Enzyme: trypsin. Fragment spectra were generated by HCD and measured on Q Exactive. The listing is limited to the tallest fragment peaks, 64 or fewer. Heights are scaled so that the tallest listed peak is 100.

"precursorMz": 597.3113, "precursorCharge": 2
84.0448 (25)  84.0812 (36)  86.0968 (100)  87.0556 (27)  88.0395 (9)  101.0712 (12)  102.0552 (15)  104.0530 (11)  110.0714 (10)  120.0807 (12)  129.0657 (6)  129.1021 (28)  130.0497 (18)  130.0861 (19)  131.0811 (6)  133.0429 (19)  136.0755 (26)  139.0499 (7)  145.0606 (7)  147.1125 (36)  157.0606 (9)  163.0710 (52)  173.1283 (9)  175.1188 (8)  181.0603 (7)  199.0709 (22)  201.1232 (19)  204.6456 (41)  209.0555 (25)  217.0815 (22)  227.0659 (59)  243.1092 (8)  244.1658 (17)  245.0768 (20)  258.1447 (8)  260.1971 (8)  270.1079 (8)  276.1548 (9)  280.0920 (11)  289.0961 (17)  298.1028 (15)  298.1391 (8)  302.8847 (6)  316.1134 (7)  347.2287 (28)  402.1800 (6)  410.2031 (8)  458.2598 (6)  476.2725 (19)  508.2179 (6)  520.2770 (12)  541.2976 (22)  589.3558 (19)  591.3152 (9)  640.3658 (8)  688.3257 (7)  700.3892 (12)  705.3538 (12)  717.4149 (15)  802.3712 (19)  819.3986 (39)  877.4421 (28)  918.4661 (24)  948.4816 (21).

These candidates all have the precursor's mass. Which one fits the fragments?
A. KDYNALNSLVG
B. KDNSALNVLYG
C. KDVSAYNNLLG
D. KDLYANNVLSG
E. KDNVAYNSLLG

Option D: KDLYANNVLSG. How many b and y ions does each candidate match? 3 for A, 0 for B, 0 for C, 8 for D and 0 for E.

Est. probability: 0.99
Fragment matches: {"y2": 163.0710, "y3": 276.1548, "b4": 520.2770, "b5": 591.3152, "b6": 705.3538, "b7": 819.3986, "b7²⁺": 410.2031, "b8": 918.4661, "y2-H2O": 145.0606, "y3-H2O": 258.1447, "b6-NH3": 688.3257, "b7-NH3": 802.3712, "immonium K-NH3": 84.0812, "immonium L/I": 86.0968, "immonium N": 87.0556, "immonium D": 88.0395, "immonium Y": 136.0755}